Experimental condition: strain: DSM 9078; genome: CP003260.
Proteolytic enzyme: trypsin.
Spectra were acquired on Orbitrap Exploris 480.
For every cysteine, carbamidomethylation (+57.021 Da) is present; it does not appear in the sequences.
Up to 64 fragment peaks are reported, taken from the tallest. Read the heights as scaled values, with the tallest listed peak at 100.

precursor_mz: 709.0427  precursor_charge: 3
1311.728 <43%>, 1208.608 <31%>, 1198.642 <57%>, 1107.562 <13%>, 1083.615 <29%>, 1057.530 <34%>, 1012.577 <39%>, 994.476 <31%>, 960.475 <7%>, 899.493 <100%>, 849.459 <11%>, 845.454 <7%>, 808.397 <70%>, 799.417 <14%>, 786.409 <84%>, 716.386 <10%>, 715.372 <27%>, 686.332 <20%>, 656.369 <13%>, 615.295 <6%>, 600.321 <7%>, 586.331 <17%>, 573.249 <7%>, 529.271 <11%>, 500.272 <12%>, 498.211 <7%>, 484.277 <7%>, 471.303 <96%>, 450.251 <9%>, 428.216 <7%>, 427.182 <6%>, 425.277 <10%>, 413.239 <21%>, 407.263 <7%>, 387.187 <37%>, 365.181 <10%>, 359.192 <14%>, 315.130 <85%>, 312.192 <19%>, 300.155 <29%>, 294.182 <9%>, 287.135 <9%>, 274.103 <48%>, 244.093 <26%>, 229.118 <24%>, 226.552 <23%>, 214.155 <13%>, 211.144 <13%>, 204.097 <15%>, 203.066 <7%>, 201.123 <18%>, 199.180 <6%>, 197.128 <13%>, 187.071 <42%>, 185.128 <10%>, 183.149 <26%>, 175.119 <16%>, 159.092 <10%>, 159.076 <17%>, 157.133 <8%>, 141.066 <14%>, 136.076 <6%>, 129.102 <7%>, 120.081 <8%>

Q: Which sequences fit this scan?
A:
1. ADQISDAILDAIIAEDPKAR, 99%

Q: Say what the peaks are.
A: {"157.133": "internal-AI-CO", "159.076": "a2", "175.119": "y1", "185.128": "internal-AI", "187.071": "b2", "201.123": "internal-IS", "203.066": "internal-SD", "229.118": "internal-LD", "244.093": "internal-DQ", "274.103": "internal-SDA", "287.135": "a3", "300.155": "internal-DAI", "315.130": "b3", "387.187": "internal-ISDA", "413.239": "internal-DAIL", "428.216": "b4", "450.251": "y8++", "471.303": "y4", "586.331": "y5", "656.369": "y12++", "715.372": "y6", "786.409": "y7", "849.459": "y16++", "899.493": "y8", "1012.577": "y9", "1083.615": "y10", "1198.642": "y11", "1208.608": "b12-H2O", "1311.728": "y12"}